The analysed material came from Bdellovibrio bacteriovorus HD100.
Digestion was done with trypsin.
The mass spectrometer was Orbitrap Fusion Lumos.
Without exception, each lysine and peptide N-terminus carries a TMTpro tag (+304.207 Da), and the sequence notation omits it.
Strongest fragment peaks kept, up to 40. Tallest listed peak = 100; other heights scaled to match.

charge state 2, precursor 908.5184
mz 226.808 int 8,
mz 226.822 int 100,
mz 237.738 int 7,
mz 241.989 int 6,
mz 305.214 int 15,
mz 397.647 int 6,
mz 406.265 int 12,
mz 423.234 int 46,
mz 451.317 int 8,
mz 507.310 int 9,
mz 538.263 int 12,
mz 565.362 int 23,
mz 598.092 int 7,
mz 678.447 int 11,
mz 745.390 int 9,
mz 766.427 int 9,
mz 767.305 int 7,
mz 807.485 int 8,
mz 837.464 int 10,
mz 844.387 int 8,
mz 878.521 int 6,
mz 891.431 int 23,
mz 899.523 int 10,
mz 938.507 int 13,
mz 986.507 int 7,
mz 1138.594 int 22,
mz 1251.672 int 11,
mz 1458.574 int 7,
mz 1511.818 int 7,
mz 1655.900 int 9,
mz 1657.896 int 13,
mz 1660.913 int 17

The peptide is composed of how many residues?
A total of 12 residues.

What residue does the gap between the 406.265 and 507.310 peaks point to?
The spacing comes out at 101.045. That corresponds to threonine (T), residue mass 101.048.

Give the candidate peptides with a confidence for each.
TTASTATAEINK
Confidence: secure, 99%

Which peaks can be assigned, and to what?
305.21 whole tag, 406.27 b1, 451.32 y1, 507.31 b2, 565.36 y2, 678.45 y3, 766.43 b5, 807.49 y4, 837.46 b6, 878.52 y5, 899.52 precursor-H2O(2+), 938.51 b7, 1138.59 b9, 1251.67 b10

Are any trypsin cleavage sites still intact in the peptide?
Missed cleavages: none.

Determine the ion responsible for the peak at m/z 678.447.
It is y3 at m/z 678.447: the last 3 residues (INK), charge 1+.